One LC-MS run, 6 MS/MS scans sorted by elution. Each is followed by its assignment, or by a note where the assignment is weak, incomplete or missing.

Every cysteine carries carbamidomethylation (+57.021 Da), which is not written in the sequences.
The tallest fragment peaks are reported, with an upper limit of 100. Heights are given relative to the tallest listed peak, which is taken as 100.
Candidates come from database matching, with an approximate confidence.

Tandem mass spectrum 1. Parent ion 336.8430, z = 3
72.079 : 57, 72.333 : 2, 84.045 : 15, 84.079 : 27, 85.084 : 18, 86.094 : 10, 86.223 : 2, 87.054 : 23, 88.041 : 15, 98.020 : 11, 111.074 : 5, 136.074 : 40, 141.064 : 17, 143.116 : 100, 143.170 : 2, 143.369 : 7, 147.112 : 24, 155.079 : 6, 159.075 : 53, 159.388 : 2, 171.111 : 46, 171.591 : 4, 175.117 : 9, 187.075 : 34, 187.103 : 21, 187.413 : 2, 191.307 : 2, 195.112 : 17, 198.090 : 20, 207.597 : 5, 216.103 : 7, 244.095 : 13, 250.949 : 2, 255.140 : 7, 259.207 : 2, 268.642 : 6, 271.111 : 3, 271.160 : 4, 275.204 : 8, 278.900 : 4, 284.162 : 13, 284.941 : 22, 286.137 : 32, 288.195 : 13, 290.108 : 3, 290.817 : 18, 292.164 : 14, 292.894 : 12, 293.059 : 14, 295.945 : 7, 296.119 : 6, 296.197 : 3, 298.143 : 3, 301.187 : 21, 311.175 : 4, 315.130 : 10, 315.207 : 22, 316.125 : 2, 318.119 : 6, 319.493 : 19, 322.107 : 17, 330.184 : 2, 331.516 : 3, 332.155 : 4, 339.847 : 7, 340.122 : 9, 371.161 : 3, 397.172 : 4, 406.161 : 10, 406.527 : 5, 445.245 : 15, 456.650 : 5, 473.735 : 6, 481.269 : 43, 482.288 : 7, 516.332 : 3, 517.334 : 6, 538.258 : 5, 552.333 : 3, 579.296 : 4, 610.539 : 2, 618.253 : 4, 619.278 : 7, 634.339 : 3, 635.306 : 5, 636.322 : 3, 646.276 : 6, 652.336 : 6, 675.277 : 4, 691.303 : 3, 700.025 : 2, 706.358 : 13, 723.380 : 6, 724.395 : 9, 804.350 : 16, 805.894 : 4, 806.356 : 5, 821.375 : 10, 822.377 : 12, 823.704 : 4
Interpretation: AVDAGNYK(carb)K
How sure: likely, 80%
Alternative assignments: AVDAGNYKK(carb) - unlikely, 10%
Localization is not certain.
Taxon: Haloferax mediterranei
What each peak is, assuming the first:
| m/z | ion |
|---|---|
| 147.112 | y1+ |
| 481.269 | y3+ |
| 652.336 | y5+ |
| 723.380 | y6+ |
| 171.111 | b2+ |
| 286.137 | b3+ |
| 691.303 | b7+ |
| 301.187 | y2-NH3+ |
| 635.306 | y5-NH3+ |
| 706.358 | y6-NH3+ |
| 821.375 | y7-NH3+ |
| 143.116 | a2+ |
| 72.079 | immonium V |
| 84.079 | immonium K-NH3 |
| 87.054 | immonium N |
| 136.074 | immonium Y |

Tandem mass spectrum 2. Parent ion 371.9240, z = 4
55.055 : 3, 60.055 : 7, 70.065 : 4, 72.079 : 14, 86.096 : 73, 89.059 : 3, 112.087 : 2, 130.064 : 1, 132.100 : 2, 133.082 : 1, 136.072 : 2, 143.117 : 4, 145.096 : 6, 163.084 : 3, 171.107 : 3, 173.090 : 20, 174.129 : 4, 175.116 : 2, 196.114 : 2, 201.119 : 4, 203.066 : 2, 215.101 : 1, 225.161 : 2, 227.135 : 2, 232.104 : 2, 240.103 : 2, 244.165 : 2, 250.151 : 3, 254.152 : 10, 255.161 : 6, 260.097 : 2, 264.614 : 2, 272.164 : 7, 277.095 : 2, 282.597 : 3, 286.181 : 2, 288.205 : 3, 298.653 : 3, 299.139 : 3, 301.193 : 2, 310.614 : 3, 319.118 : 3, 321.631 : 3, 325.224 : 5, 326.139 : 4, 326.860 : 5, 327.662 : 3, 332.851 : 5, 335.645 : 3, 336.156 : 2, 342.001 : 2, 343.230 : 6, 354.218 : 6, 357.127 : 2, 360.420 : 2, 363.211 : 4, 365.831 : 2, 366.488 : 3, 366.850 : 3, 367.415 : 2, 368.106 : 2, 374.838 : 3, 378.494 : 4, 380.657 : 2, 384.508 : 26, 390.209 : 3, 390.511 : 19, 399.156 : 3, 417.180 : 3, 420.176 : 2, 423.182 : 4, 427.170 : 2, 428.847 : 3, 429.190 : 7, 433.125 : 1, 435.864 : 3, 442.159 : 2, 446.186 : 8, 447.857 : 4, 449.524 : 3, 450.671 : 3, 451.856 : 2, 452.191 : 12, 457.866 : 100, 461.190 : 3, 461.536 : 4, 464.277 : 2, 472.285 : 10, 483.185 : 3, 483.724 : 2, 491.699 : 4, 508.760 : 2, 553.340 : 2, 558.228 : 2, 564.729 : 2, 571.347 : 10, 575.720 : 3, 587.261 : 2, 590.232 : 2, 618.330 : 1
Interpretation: LSDLRDDLESQR plus a potassium ion in place of a proton (+37.956 Da), site not determined
How sure: likely, 75%
What each peak is:
| m/z | ion |
|---|---|
| 175.116 | y1+ |
| 390.209 | y3+ |
| 450.671 | y7++ |
| 390.511 | y9+++ |
| 428.847 | y10+++ |
| 457.866 | y11+++ |
| 201.119 | b2+ |
| 427.170 | b7++ |
| 483.724 | b8++ |
| 442.159 | y7-NH3++ |
| 367.415 | prec-H2O++++ |
| 86.096 | immonium L/I |

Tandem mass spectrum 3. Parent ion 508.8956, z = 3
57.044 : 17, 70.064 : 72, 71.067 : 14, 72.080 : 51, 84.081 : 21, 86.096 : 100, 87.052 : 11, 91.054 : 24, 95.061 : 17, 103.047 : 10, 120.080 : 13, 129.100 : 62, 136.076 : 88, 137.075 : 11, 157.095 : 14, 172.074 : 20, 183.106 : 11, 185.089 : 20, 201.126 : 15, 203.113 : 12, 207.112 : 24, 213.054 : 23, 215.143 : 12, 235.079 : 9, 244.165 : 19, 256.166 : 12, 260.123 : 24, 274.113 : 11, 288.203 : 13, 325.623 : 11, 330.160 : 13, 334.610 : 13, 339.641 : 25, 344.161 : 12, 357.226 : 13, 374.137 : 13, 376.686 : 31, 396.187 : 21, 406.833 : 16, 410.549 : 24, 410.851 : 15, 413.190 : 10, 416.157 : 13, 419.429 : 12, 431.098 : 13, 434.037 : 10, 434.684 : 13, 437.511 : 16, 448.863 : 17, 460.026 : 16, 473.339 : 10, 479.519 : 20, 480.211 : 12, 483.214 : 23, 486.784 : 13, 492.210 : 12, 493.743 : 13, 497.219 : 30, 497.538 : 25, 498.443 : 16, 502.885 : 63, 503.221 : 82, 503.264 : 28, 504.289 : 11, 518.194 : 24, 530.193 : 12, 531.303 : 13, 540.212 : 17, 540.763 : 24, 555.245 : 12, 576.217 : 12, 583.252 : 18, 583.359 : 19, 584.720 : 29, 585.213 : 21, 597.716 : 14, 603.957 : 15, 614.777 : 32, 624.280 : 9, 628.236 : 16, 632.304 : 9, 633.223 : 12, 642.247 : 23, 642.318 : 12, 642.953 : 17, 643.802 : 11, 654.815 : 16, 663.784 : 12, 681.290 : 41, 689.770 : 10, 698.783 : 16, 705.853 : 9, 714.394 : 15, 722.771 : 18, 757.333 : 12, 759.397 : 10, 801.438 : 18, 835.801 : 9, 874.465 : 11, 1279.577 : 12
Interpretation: no reliable match

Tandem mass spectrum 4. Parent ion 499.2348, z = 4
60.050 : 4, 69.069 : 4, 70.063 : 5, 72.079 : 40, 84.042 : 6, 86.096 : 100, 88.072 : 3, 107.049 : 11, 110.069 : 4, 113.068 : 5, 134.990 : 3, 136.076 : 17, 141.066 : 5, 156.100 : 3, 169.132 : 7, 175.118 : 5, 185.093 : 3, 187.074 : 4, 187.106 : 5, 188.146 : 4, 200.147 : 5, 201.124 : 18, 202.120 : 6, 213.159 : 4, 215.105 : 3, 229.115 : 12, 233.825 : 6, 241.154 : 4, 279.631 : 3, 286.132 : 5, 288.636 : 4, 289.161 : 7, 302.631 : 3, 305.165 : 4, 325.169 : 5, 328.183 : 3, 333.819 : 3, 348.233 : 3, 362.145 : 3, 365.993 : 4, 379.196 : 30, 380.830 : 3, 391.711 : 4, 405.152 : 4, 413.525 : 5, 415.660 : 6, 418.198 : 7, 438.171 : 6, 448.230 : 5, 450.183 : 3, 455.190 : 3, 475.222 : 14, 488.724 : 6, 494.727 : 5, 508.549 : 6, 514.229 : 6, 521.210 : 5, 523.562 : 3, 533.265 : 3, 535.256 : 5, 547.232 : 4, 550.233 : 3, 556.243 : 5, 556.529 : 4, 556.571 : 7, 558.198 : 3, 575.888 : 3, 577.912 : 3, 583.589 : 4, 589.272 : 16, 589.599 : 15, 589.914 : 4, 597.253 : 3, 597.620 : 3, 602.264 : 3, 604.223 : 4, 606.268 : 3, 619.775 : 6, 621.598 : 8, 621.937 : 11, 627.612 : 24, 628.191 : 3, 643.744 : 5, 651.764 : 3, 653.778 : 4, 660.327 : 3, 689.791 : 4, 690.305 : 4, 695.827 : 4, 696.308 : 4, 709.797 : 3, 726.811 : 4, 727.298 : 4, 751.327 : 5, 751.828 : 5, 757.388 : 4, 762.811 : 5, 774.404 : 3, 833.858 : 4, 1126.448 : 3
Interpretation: IDVVDALHQPEYTGENR + a potassium ion in place of a proton (+37.956 Da) (site open)
How sure: probable, 90%
Taxon: Haloferax mediterranei
What each peak is:
| m/z | ion |
|---|---|
| 175.118 | y1+ |
| 289.161 | y2+ |
| 418.198 | y3+ |
| 475.222 | y4+ |
| 288.636 | y5++ |
| 726.811 | y12++ |
| 833.858 | y14++ |
| 556.243 | y14+++ |
| 589.272 | y15+++ |
| 627.612 | y16+++ |
| 229.115 | b2+ |
| 328.183 | b3+ |
| 279.631 | y5-H2O++ |
| 619.775 | b11-NH3++ |
| 751.327 | b13-H2O++ |
| 751.828 | b13-NH3++ |
| 201.124 | a2+ |
| 494.727 | prec-H2O++++ |
| 70.063 | immonium P |
| 72.079 | immonium V |
| 84.042 | immonium E-H2O |
| 86.096 | immonium L/I |
| 110.069 | immonium H |
| 136.076 | immonium Y |

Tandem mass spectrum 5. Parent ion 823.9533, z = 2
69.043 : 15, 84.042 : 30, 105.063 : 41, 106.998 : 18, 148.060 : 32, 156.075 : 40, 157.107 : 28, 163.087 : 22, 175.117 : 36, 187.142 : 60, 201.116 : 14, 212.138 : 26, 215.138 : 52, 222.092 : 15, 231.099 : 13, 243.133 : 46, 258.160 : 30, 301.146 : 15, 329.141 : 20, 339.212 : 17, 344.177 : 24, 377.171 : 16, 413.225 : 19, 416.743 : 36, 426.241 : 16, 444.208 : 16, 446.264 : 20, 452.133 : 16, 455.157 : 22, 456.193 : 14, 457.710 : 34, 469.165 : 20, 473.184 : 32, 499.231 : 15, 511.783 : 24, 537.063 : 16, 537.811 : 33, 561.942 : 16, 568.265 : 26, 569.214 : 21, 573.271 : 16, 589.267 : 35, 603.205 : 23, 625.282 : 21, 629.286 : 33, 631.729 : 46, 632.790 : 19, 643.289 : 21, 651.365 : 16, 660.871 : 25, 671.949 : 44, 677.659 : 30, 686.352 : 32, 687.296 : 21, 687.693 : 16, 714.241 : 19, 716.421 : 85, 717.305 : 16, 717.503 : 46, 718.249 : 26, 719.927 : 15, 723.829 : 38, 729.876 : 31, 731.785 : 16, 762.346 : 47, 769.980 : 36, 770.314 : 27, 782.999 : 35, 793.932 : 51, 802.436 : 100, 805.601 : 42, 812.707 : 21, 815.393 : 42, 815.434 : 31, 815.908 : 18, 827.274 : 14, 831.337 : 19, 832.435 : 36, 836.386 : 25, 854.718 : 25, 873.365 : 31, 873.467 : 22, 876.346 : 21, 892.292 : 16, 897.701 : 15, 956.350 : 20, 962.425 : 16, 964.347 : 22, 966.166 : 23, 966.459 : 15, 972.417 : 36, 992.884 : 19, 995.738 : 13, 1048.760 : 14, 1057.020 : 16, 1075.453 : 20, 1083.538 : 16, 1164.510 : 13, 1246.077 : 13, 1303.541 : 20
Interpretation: (carb)-GDIMLLEIHRPGPR
How sure: unlikely, 35%
What each peak is:
| m/z | ion |
|---|---|
| 175.117 | y1+ |
| 426.241 | y4+ |
| 416.743 | y7++ |
| 537.811 | y9++ |
| 716.421 | y12++ |
| 329.141 | b3+ |
| 573.271 | b5+ |
| 686.352 | b6+ |
| 815.393 | b7+ |
| 157.107 | y1-H2O+ |
| 651.365 | y11-NH3++ |
| 301.146 | a3+ |
| 815.434 | prec-NH3++ |

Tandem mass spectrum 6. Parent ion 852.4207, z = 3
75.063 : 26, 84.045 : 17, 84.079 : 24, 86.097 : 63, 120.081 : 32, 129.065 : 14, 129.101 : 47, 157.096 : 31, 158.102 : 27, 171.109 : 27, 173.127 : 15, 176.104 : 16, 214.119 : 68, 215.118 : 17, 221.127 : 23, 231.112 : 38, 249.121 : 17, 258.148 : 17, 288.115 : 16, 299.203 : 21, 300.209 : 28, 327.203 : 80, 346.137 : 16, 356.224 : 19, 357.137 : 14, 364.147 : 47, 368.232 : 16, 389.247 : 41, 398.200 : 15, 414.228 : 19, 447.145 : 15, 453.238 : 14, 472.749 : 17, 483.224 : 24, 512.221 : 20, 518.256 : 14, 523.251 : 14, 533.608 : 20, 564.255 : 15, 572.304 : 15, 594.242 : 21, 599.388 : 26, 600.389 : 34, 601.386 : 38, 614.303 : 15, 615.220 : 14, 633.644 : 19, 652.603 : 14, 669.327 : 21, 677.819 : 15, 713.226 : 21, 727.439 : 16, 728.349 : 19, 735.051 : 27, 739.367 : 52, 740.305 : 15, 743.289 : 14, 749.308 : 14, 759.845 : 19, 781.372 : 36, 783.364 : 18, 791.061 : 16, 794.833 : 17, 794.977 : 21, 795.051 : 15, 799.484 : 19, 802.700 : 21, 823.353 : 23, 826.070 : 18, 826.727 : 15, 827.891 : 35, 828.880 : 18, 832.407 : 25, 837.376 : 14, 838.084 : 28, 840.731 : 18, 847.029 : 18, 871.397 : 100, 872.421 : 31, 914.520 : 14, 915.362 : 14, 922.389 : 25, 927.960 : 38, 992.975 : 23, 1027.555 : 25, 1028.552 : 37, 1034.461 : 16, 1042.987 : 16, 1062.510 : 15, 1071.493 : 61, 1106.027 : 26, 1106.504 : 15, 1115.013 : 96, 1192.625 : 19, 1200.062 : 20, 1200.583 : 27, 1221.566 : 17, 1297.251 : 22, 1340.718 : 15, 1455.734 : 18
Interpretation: (carb)-LGLSGTELSAQTVTYHDPCHLGR
How sure: probable, 85%
Calculated monoisotopic mass: 2554.2234 Da
Bond coverage: 13 of 22
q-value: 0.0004
Taxon: Haloferax mediterranei
Order not fixed by the main ion series: A10-Q11, V13-D17, P18-H20, L21-R23
What each peak is:
| m/z | ion |
|---|---|
| 739.367 | y6+ |
| 677.819 | y11++ |
| 728.349 | y12++ |
| 827.891 | y14++ |
| 871.397 | y15++ |
| 927.960 | y16++ |
| 1042.987 | y18++ |
| 1071.493 | y19++ |
| 1115.013 | y20++ |
| 781.372 | y21+++ |
| 1200.062 | y22++ |
| 157.096 | b1+ |
| 214.119 | b2+ |
| 327.203 | b3+ |
| 414.228 | b4+ |
| 572.304 | b6+ |
| 1106.027 | b20++ |
| 215.118 | y2-NH3+ |
| 837.376 | y7-NH3+ |
| 783.364 | y13-H2O++ |
| 1062.510 | y19-H2O++ |
| 1106.504 | y20-NH3++ |
| 453.238 | b5-H2O+ |
| 129.101 | a1+ |
| 299.203 | a3+ |
| 84.045 | immonium E-H2O |
| 86.097 | immonium L/I |

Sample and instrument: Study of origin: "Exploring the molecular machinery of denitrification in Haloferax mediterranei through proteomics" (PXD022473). The sample was obtained from Haloferax mediterranei ATCC 33500. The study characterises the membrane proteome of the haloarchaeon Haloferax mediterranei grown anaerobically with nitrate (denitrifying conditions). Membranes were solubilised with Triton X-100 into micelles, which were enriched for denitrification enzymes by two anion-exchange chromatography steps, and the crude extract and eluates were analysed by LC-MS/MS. Recorded for this sample: strain: R-4 (ATCC 33500); material: membrane fraction (detergent micelles); genotype: wild type; treatment: anaerobic with 50 mM nitrate (denitrifying); time: 6 days anaerobic incubation; medium: 20% salt water with 0.5% yeast extract; extract: Triton X-100 solubilised membrane proteins; method: reversed-phase peptide LC, positive ESI QTOF, Auto MS/MS. Enzyme used for proteolysis: trypsin. Fragmentation type: CID.